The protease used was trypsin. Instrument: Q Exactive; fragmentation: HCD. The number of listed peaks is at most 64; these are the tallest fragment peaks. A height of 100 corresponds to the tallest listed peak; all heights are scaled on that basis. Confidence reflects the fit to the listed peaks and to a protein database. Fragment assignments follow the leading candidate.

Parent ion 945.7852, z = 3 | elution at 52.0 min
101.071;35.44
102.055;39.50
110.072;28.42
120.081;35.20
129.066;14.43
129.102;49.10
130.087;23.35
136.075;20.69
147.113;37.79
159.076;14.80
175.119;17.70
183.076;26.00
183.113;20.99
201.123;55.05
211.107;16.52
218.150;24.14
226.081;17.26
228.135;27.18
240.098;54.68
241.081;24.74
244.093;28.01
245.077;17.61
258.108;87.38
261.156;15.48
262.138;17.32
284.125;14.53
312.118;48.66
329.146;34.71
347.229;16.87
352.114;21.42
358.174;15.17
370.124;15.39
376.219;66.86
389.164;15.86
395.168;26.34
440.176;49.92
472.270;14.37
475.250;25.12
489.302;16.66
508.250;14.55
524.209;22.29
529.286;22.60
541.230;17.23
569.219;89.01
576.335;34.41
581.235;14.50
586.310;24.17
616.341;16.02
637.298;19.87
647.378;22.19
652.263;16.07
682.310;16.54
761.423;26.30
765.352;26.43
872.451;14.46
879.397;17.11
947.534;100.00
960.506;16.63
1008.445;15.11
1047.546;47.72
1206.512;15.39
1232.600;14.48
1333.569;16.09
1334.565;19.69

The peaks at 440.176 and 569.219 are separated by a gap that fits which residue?
The residue mass of glutamate (E) is 129.043, which matches the gap of 129.043.

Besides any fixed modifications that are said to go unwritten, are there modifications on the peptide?
Yes. The peptide carries the following: cyclisation to pyroglutamate on the N-terminus.

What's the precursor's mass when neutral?
2834.334 Da = 3 × (m/z − 1.00728).

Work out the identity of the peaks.
* 147.11 = y(1)
* 218.15 = y(2)
* 376.22 = y(4)
* 489.30 = y(5)
* 576.34 = y(6)
* 647.38 = y(7)
* 761.42 = y(8)
* 960.51 = y(10)
* 1047.55 = y(11)
* 183.08 = b(2)
* 312.12 = b(3)
* 440.18 = b(4)
* 569.22 = b(5)
* 682.31 = b(6)
* 1333.57 = b(12)
* 129.10 = y(1)-H2O
* 130.09 = y(1)-NH3
* 201.12 = y(2)-NH3
* 472.27 = y(5)-NH3
* 872.45 = y(9)-NH3
* 284.13 = a(3)
* 258.11 = int ADA
* 329.15 = int AEQ
* 395.17 = int HEQ
* 508.25 = int HEQL
* 101.07 = immonium Q
* 102.06 = immonium E
* 110.07 = immonium H
* 1334.57 = b(12) isotope

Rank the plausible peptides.
[Gln->pyro-Glu]-QAEQELADAHEQLNEVSAQNASISAAK
Chance of being right: 99%
Competing matches: none close

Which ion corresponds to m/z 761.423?
At m/z 761.423: y(8), corresponding to the last 8 residues (NASISAAK), charge 1+.

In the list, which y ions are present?
y1, y2, y4, y5, y6, y7, y8, y10 and y11.

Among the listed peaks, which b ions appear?
b2, b3, b4, b5, b6 and b12.